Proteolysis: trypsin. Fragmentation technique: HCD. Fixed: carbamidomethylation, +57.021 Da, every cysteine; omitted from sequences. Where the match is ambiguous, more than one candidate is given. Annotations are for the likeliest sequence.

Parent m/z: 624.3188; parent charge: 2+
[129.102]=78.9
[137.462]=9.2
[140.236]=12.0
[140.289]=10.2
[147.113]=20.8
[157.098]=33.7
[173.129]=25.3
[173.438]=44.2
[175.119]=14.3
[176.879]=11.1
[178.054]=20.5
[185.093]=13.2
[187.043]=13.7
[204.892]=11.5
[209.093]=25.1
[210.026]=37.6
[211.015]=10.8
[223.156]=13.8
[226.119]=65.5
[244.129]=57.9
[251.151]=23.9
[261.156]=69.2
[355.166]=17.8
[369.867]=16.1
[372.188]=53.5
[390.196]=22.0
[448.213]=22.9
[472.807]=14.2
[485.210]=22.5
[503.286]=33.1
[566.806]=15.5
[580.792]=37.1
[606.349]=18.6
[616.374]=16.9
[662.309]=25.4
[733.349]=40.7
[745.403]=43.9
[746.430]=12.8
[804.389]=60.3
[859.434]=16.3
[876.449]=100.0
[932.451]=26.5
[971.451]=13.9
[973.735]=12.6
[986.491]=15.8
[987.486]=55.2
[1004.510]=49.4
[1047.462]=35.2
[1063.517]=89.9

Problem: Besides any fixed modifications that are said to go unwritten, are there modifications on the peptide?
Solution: No, nothing to report.

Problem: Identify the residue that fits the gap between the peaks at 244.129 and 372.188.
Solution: For a gap of 128.059, the match is glutamine (Q), with residue mass 128.059.

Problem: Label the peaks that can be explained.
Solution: 147.113 y1; 261.156 y2; 390.196 y3; 503.286 y4; 616.374 y5; 745.403 y6; 876.449 y7; 1004.510 y8; 566.806 y9 2+; 244.129 b2; 372.188 b3; 987.486 b8; 129.102 y1-H2O; 859.434 y7-NH3; 986.491 y8-H2O; 226.119 b2-H2O; 355.166 b3-NH3

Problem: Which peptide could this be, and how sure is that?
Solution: DKQMELLENK [99%]

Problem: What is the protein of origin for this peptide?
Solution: Protein HTATIP2 (HTATIP2, Q9BUP3), residues 219 to 228.

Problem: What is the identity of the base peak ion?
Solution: The m/z 876.449 peak is y7, meaning the last 7 residues (MELLENK), charge 1+.